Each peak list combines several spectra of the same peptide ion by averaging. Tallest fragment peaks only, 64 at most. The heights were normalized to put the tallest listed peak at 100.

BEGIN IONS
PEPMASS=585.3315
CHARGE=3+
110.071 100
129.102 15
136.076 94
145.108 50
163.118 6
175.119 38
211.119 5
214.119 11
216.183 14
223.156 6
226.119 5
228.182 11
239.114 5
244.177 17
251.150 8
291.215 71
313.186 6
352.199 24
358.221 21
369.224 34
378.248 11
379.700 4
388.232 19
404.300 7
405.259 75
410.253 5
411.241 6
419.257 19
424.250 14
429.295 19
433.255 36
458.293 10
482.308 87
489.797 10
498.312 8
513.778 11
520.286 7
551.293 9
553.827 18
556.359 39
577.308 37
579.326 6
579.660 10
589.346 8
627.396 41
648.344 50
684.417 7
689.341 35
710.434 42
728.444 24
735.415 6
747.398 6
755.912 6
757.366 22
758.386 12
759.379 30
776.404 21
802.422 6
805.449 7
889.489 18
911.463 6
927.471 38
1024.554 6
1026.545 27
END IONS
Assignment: [iTRAQ4plex]-VNVVATHLQAGDNK[iTRAQ4plex]
Estimated confidence: very strong
Mods: an iTRAQ 4-plex tag on the N-terminus and an iTRAQ 4-plex tag on K14 | Matched intensity: 65%
Explained peaks: y1 (291.215) | y2 (405.259) | y3 (520.286) | y4 (577.308) | y5 (648.344) | y6 (776.404) | y7 (889.489) | y8 (1026.545) | y8^2 (513.778) | y13^2 (755.912) | b1 (244.177) | b2 (358.221) | b4 (556.359) | b5 (627.396) | b6 (728.444) | b7^2 (433.255) | b8^2 (489.797) | b9^2 (553.827) | b10^2 (589.346) | y2-17 (388.232) | y6-18 (758.386) | y6-17 (759.379) | y6-18^2 (379.700) | y13-17^2 (747.398) | b6-18 (710.434) | b7-18^2 (424.250) | a1 (216.183) | a3 (429.295) | parent-18^3 (579.326) | parent-17^3 (579.660) | int TH-28 (211.119) | int NV (214.119) | int HL-28 (223.156) | int TH (239.114) | int HL (251.150) | int NVV (313.186) | int THL (352.199) | immonium H (110.071) | whole tag (145.108)

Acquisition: The sample originates from Plasmodium falciparum. The fragmentation method was HCD.